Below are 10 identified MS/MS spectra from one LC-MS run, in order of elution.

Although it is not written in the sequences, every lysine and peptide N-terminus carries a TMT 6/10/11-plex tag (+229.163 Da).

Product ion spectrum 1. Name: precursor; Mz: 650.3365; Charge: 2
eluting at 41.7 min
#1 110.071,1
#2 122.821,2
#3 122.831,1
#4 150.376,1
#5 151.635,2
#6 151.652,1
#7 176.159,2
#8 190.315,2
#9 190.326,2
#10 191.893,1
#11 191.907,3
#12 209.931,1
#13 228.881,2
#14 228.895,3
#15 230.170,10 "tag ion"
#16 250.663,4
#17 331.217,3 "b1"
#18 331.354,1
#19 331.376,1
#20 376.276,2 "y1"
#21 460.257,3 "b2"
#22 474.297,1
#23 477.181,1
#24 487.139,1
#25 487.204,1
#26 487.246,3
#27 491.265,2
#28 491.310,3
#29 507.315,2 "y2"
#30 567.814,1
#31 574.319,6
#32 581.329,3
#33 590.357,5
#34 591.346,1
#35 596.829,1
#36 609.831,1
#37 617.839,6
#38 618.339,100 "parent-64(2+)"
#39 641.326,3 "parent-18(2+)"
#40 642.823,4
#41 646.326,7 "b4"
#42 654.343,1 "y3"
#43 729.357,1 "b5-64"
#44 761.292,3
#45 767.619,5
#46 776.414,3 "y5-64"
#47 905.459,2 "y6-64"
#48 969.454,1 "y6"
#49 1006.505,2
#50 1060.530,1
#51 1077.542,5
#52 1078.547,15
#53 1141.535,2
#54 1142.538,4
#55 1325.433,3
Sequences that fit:
* TEADM[+15.9949]MK, high
Mods: oxidation on M5
Precursor mass error: -2.4 ppm
Protein: DNA-directed RNA polymerase subunit alpha (rpoA, A0A0E3CQ94)
Organism: Lacticaseibacillus rhamnosus

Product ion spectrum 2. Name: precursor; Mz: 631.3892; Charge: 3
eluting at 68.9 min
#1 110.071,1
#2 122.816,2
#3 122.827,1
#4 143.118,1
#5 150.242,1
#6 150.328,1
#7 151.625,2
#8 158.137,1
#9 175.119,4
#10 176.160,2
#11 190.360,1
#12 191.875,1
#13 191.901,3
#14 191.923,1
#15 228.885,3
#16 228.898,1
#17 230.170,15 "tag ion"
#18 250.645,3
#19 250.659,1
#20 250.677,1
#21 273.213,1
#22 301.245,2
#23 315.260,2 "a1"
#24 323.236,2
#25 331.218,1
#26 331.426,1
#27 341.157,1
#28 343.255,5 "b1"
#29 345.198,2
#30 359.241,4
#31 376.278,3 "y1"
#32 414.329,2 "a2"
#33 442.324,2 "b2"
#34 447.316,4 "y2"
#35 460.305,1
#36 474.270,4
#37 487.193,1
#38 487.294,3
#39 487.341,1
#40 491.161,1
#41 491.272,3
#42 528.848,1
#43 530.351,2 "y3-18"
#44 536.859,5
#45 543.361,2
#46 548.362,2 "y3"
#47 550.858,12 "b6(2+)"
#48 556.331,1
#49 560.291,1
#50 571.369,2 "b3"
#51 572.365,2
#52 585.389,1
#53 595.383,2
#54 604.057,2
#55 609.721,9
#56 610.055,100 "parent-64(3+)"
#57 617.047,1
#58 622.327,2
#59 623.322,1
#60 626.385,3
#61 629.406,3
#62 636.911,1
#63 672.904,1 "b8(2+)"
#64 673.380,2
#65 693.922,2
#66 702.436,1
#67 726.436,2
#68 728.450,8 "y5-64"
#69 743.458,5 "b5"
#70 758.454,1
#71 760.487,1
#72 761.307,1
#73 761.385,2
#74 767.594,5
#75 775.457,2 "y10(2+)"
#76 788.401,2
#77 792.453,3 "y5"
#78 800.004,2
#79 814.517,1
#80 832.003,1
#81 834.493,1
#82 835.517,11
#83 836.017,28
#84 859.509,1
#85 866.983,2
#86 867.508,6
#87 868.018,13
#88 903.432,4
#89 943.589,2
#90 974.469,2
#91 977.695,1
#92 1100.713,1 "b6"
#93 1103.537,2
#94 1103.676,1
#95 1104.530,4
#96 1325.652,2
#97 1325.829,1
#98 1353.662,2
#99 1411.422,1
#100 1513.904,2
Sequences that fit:
* LVEATKPM[+15.9949]TAK, high
Mods: oxidation on M8
Precursor mass error: +1.9 ppm

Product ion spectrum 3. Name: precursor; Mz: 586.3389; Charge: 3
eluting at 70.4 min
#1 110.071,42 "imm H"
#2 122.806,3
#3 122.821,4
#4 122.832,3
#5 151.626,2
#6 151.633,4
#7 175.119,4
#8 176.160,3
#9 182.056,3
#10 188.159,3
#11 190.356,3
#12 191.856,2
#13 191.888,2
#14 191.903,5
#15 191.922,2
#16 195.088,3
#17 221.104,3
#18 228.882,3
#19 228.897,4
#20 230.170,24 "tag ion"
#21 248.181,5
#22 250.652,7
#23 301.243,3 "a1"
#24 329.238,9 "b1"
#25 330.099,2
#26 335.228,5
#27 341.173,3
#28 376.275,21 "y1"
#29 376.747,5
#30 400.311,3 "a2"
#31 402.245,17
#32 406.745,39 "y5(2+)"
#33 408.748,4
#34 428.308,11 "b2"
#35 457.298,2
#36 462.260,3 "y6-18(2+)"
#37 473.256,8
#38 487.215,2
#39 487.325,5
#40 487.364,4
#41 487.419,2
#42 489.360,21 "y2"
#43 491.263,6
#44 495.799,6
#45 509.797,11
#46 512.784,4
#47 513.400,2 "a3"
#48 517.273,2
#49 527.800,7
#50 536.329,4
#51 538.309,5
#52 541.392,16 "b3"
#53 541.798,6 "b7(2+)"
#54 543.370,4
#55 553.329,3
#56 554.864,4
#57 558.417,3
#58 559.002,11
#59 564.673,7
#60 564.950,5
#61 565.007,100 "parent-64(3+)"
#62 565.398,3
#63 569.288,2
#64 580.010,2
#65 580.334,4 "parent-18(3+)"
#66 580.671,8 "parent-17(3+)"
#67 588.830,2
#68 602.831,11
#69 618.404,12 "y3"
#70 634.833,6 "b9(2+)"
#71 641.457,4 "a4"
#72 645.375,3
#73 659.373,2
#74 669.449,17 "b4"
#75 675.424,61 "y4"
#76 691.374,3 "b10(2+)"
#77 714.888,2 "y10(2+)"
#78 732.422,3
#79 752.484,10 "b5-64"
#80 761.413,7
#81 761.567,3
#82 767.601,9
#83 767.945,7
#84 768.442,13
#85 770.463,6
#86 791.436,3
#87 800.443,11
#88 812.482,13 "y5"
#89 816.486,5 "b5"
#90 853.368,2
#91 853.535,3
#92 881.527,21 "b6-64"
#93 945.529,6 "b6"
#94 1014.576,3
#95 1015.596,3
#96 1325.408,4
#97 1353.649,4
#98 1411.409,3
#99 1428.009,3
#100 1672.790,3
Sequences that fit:
* VVLQM[+15.9949]EHGELK, very high
Mods: oxidation on M5
Precursor mass error: -0.6 ppm

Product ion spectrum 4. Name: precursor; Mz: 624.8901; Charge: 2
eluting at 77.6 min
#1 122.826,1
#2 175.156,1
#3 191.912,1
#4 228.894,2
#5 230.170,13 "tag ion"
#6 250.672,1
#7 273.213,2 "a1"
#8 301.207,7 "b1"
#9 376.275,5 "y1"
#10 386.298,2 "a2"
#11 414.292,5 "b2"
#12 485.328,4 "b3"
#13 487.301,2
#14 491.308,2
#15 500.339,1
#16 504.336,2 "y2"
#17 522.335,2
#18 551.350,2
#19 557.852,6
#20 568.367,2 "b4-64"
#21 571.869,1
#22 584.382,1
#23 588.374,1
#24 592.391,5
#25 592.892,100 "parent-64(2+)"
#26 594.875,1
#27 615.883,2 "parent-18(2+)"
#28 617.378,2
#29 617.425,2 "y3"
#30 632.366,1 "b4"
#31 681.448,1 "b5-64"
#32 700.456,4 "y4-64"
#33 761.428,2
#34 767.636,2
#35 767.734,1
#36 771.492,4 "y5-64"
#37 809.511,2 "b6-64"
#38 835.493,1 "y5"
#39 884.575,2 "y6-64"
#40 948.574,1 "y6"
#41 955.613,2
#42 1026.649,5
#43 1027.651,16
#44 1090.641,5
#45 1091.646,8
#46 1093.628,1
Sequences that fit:
* ALAM[+15.9949]LQK, high
Mods: oxidation on M4
Precursor mass error: -1.7 ppm
Protein: Galactokinase (galK, Q29ZI9)
Organism: Lacticaseibacillus rhamnosus

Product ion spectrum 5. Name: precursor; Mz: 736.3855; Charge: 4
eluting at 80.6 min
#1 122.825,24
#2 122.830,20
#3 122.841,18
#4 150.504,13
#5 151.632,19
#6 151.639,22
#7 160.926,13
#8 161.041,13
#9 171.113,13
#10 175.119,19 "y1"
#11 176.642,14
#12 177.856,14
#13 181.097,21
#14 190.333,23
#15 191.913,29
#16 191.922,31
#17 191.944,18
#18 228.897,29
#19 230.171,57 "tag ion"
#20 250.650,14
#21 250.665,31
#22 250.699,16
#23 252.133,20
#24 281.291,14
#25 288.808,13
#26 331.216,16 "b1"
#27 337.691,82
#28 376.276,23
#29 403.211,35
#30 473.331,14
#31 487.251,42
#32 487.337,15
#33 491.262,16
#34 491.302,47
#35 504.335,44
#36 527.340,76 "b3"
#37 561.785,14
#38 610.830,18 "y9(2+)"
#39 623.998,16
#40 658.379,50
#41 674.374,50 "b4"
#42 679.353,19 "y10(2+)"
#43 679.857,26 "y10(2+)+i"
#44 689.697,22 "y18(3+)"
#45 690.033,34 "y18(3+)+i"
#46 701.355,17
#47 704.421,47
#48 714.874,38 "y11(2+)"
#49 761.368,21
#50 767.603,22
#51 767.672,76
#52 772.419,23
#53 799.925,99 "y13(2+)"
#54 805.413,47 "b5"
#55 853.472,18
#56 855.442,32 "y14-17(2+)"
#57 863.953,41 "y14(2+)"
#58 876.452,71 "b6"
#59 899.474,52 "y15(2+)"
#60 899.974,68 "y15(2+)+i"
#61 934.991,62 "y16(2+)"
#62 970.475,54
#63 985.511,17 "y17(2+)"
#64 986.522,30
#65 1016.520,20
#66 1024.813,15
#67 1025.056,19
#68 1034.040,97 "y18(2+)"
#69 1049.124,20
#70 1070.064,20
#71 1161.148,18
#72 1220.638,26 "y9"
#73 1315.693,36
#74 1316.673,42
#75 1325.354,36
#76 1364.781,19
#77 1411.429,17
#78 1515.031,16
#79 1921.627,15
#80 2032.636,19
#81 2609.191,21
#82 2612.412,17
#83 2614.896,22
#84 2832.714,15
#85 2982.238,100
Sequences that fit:
* TPVM[+15.9949]MAPTAAQGLAHSQGEKDTAR, high
* TPVMM[+15.9949]APTAAQGLAHSQGEKDTAR, very low
Positional isomers that this scan does not fully resolve.
Mods: oxidation on M4
Precursor mass error: -0.9 ppm

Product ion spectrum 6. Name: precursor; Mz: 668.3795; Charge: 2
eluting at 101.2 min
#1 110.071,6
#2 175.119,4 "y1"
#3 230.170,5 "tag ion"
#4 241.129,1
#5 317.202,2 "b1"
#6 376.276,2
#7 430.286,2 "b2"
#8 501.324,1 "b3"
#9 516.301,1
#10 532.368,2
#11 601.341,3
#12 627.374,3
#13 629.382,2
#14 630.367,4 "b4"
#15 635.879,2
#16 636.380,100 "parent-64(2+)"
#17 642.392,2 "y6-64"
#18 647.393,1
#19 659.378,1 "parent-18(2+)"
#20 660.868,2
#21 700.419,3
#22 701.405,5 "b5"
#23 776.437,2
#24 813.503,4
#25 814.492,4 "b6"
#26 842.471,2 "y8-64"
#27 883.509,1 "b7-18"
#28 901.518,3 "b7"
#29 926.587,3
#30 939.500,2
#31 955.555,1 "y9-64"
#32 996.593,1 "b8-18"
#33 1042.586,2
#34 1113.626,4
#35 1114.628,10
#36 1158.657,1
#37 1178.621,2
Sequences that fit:
* SLAEAISLM[+15.9949]R, high
Mods: oxidation on M9
Precursor mass error: +1.0 ppm
Likely interfering peptide: TANIALLHYEDGVK [z=3] - y1 376.28, b3 516.30, y3 532.37, b4 629.38, y4 647.39, b5 700.42, y5 776.44, b6 813.50, b7 926.59, y6 939.50

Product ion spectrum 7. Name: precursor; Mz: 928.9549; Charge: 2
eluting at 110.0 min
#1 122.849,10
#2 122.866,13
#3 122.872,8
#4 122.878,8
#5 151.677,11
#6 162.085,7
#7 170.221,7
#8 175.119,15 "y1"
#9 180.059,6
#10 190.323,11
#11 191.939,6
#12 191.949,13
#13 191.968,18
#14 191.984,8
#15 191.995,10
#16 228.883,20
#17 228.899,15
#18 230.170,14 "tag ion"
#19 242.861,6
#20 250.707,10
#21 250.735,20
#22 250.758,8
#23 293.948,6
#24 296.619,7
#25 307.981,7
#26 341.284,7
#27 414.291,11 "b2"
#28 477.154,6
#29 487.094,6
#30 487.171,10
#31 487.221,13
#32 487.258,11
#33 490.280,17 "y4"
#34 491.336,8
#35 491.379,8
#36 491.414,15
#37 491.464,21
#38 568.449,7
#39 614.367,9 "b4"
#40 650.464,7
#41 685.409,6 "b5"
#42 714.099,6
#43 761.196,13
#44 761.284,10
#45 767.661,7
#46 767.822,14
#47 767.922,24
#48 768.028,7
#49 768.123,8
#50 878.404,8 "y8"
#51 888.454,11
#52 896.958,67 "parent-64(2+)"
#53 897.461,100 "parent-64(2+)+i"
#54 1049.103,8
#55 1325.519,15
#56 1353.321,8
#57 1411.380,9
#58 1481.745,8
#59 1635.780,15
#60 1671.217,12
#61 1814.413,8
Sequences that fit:
* ALAEAM[+15.9949]FGSEDAMIR, high
Mods: oxidation on M6
Precursor mass error: -3.2 ppm

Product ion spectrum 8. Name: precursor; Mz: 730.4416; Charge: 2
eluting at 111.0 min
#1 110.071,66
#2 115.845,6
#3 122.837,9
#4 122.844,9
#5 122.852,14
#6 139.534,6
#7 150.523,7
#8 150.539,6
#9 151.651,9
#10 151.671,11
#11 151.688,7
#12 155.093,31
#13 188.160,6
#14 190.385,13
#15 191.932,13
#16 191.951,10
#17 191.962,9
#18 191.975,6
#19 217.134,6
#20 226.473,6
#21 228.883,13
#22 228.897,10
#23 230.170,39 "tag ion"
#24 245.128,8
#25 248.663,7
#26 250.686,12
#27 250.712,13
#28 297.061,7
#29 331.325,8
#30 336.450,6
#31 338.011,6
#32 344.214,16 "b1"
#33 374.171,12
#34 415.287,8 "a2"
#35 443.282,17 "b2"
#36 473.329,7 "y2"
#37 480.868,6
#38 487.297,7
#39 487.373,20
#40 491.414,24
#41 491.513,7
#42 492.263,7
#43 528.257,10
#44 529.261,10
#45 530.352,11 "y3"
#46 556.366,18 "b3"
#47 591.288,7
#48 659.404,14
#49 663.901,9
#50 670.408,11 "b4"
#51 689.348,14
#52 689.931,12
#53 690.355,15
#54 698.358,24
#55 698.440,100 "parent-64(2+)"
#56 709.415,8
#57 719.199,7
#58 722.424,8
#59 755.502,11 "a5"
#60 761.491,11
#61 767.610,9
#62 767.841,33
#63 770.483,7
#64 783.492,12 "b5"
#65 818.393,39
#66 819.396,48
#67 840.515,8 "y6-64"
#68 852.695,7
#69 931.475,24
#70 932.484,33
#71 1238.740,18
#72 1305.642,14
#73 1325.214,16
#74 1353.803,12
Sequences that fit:
* NVINLM[+15.9949]GPK, high
Mods: oxidation on M6
Precursor mass error: +3.6 ppm

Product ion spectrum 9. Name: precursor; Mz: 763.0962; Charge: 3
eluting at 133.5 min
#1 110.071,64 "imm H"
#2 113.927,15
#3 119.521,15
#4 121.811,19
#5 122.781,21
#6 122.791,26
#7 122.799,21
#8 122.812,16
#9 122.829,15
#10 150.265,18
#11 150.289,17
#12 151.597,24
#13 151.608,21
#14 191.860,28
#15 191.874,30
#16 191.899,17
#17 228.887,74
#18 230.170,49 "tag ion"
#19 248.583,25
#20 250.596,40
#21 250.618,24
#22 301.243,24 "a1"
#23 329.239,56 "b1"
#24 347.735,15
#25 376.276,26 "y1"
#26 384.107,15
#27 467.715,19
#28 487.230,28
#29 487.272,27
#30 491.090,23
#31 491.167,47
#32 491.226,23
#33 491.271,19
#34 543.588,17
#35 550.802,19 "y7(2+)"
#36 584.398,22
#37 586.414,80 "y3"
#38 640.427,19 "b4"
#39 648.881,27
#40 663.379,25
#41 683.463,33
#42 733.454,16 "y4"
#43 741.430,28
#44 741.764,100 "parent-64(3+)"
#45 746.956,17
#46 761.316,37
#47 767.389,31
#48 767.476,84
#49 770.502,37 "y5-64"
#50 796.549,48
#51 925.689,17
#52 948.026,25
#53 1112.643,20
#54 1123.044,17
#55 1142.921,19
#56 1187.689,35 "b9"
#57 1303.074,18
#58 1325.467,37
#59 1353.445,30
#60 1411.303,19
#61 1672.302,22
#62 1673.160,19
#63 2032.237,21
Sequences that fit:
* VPTLLTFGEHETM[+15.9949]PLK, high
Mods: oxidation on M13
Precursor mass error: -1.4 ppm

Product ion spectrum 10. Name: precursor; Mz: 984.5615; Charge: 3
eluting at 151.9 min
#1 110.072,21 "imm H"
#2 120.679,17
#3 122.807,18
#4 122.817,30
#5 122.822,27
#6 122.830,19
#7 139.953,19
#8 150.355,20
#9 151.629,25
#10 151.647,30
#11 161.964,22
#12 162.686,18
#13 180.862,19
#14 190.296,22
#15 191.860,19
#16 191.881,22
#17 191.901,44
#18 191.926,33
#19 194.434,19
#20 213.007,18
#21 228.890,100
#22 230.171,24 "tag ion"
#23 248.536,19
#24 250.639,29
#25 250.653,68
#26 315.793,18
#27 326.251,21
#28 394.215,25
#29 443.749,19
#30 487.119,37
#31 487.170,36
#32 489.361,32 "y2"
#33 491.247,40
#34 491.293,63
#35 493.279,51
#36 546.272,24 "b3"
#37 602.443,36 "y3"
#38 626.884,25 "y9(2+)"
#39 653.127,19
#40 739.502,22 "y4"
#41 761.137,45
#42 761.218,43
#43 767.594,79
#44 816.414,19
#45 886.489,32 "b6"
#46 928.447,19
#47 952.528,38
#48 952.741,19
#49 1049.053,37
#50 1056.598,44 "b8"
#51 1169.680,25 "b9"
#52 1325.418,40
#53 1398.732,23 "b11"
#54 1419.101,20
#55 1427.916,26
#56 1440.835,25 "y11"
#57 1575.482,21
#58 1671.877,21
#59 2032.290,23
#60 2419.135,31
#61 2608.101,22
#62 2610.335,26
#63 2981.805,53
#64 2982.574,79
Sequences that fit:
* SNDIQVVAINDLTSPTMLAHLLK, high
Mods: only the fixed ones
Precursor mass error: +2.0 ppm
Protein: Glyceraldehyde-3-phosphate dehydrogenase (gap, A0A0E3CRJ7)
Organism: Lacticaseibacillus rhamnosus

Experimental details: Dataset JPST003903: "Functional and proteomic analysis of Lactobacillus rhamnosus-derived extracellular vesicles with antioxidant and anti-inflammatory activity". Sample source (organism): Lacticaseibacillus rhamnosus. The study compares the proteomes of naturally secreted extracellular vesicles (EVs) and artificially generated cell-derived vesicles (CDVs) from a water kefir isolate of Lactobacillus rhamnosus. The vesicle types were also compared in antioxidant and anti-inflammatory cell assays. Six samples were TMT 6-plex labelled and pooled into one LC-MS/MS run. Vesicles lysed in 8 M urea, reduced with DTT, alkylated with iodoacetamide, trypsin digested, C18 desalted, TMT 6-plex labelled and pooled; nano-LC on PepMap C18 50 cm, 180 min gradient, Orbitrap Exploris 480. Conditions of this sample: strain: BS-Pro-8 (KCTC 15876BP); material: bacterial vesicles (extracellular vesicles and cell-derived vesicles, pooled); method: TMT 6-plex, nano-LC C18, Orbitrap Exploris 480; tmt channels: extracellular vesicles and cell-derived vesicles. Enzymatic digestion was performed using trypsin. For these spectra the fragmentation method was HCD.